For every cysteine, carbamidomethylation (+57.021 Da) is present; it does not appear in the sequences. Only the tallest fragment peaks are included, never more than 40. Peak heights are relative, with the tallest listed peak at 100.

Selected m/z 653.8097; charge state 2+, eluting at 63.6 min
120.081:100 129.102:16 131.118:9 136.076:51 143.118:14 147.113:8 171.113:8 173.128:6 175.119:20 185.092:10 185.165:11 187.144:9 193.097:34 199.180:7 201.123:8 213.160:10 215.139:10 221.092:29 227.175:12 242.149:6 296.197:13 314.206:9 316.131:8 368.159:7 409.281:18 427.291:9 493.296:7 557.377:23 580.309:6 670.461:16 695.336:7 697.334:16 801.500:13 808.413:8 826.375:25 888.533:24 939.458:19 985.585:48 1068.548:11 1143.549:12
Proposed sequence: no confident match
Neutral mass: 1305.605 Da

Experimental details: Conditions of this sample: organism: Metallosphaera javensis; material: whole cells; treatment: none (host monoculture). The sample was digested using trypsin. Instrument and fragmentation method: Orbitrap Exploris 480, HCD.